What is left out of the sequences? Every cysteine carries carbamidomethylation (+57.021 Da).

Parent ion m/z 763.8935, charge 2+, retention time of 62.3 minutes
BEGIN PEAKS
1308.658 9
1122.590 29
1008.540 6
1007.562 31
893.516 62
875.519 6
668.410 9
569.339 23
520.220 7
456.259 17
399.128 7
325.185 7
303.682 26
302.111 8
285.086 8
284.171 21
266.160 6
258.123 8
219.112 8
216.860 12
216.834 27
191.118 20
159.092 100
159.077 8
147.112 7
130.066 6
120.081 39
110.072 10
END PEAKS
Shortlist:
1) FAWDNPQVLATHK (99%)
Elemental formula: C71H103N19O19 | Intensity explained: 81% | Backbone bonds with an ion: 9 of 12 | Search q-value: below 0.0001 | Taxon: Streptococcus mutans | Observed mass: 1525.772 Da | Residues the ladder does not order: F1-A2, P6-Q7, A10-T11
Annotated peaks: 110.072 immonium H; 120.081 immonium F; 147.112 y1; 159.092 immonium W; 191.118 a2; 219.112 b2; 258.123 AW internal; 266.160 y2-H2O; 284.171 y2; 302.111 WD internal; 325.185 PQV internal; 456.259 y4; 520.220 b4; 569.339 y5; 668.410 y6; 875.519 y8-H2O; 893.516 y8; 1007.562 y9; 1122.590 y10; 1308.658 y11

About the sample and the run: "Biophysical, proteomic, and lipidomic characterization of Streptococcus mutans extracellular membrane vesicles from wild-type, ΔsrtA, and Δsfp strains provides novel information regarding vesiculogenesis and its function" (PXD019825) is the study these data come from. Organism of origin: Streptococcus mutans serotype C. The sample: material: cytoplasmic membrane; medium: Terleckyj defined medium; genotype: wild type. The proteins underwent trypsin digestion. Measurements were performed with Q Exactive HF as the instrument.